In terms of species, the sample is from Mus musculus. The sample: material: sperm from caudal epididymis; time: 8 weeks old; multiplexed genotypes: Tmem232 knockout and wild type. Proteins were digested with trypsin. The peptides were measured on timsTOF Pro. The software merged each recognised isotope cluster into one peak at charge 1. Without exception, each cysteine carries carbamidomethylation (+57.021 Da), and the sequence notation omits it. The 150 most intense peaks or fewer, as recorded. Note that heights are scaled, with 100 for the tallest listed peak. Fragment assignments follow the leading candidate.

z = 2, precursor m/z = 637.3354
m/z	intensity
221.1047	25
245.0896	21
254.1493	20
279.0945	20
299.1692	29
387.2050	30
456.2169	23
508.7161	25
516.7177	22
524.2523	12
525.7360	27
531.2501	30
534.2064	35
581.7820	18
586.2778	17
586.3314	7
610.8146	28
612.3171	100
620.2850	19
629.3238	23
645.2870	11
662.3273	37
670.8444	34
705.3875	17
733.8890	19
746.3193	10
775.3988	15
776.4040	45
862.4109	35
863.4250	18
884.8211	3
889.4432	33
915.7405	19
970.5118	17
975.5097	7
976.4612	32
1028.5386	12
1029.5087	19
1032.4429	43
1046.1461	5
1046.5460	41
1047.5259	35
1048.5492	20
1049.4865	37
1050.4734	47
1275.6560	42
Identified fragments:
* 612.3171 = y5
* 775.3988 = y6 +Y
* 862.4109 = y7 +S
* 975.5097 = y8 +L
* 1046.5460 = y9 +A
* 299.1692 = b3 +VQA
* 524.2523 = y4-NH3
* 1028.5386 = y9-H2O
* 1029.5087 = y9-NH3
Likeliest peptide: VQALSYAQHTR (confident, 99%)
PTMs: none; Formula: C55H88N18O17; Calculated monoisotopic mass: 1272.6575 Da; Mass error: -1.0 ppm; Intensity explained: 23%; Bonds covered: 5 of 10; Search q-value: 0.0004; Taxon: Mus musculus; Neutral mass: 1272.656 Da; Stretches of unproven order: V1-Q2, A7-R11